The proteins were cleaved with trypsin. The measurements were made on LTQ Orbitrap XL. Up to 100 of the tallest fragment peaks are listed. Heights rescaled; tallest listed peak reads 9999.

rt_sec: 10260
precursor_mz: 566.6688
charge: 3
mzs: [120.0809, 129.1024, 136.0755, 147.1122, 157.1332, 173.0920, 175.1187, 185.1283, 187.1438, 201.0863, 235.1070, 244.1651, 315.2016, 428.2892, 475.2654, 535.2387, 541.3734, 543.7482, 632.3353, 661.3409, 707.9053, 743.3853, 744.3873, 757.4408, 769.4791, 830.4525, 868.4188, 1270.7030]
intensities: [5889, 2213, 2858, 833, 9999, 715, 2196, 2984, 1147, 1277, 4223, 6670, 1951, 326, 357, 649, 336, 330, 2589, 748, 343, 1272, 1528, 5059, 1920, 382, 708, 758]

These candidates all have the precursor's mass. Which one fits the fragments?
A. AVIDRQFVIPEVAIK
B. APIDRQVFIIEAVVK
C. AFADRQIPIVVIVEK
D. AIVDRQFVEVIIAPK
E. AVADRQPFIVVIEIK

Pick D, AIVDRQFVEVIIAPK.

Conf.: 0.99
Peaks accounted for:
m/z 120.0809: immonium F
m/z 129.1024: y1-18
m/z 147.1122: y1
m/z 157.1332: a2
m/z 185.1283: b2
m/z 244.1651: y2
m/z 315.2016: y3
m/z 428.2892: y4
m/z 541.3734: y5
m/z 707.9053: y12^2
m/z 757.4408: y13^2
m/z 769.4791: y7
m/z 830.4525: b7
m/z 1270.7030: b11